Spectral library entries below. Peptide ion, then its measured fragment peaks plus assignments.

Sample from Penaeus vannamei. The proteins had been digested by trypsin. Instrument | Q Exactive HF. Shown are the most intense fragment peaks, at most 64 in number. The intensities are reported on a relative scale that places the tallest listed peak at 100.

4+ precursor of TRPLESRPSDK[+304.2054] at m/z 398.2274
```text
153.108  100.0
201.182  58.2
570.293  32.0 [b10^2]
346.725  31.2
110.071  30.5
534.300  26.6
241.129  25.1 [b2-NH3]
219.193  24.8
451.315  22.6 [y1]
579.303  22.2
220.653  19.8
578.808  19.8
175.119  19.6
159.104  15.6
258.155  15.5 [b2]
643.345  14.8
129.102  13.0
497.279  11.1 [y6^2]
160.088  11.0
468.294  10.5 [b4]
157.097  10.2
188.151  9.3
305.209  8.8 [cleaved tag]
141.093  7.8
187.126  7.8
267.654  7.6
143.099  7.2
145.099  7.2
158.081  7.1
102.055  6.8 [immonium E]
561.800  6.7 [y7^2]
420.734  6.6 [b7^2]
505.286  6.3
561.284  6.3 [b10-H2O^2]
235.117  6.3
221.193  6.2
543.252  6.1
219.134  6.1
130.086  6.0
203.183  5.9
163.110  5.8
437.248  5.5
440.295  5.5 [a4]
321.677  5.4
310.681  5.4
882.432  5.3
597.338  5.2 [b5]
155.081  5.2
183.149  5.1
188.109  5.1
169.116  5.1
163.097  4.9
225.098  4.8
161.109  4.8
611.325  4.7
420.248  4.7
323.217  4.6
156.076  4.5
152.606  4.4
271.187  4.3
1028.539  4.3
288.679  4.3
512.782  4.1 [b9^2]
636.378  4.0
```
Certainty: 99%